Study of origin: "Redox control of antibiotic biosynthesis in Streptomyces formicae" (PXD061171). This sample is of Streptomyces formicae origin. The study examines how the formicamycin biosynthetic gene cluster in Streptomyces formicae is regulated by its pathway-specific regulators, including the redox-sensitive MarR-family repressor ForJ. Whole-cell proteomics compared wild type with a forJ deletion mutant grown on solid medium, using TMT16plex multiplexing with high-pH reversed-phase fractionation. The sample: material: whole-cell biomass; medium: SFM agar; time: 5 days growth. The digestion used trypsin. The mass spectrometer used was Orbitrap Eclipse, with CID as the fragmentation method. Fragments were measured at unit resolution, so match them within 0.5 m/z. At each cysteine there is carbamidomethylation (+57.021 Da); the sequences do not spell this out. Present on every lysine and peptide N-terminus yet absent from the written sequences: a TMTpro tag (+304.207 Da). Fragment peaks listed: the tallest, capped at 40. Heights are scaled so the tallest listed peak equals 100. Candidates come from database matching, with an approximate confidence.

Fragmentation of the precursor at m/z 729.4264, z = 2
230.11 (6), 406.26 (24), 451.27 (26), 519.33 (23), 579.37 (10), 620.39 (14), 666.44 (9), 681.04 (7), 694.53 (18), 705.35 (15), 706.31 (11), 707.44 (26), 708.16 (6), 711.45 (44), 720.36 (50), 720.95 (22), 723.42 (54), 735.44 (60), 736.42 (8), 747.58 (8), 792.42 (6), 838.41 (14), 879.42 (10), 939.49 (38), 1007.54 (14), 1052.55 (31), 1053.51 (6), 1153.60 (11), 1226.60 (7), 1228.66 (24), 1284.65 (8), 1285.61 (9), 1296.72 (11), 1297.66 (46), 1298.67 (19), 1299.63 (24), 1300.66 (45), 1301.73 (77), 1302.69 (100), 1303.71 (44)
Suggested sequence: TITDGSQK [99%]
Modified residues: only the fixed ones | Molecular formula: C50[13C]14H110N12[15N]4O21 | Theoretical neutral mass: 1456.8383 Da | Matched intensity: 44% | Backbone bonds with an ion: 7 of 7 | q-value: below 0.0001 | Protein: Adenosylhomocysteinase (ahcY, A0A291Q9P7) | Taxon: Streptomyces formicae | Neutral mass: 1456.838 Da | Order not fixed by the main ion series: none
Peak labels:
ion	m/z
b1+	406.26
y1+	451.27
b2+	519.33
y2+	579.37
b3+	620.39
y3+	666.44
y4-H2O+	705.35
a4+	707.44
precursor-H2O++	720.36
y4+	723.42
b4+	735.44
b4+ M+1	736.42
b5+	792.42
y5+	838.41
b6+	879.42
y6+	939.49
b7+	1007.54
y7+	1052.55
y7+ M+1	1053.51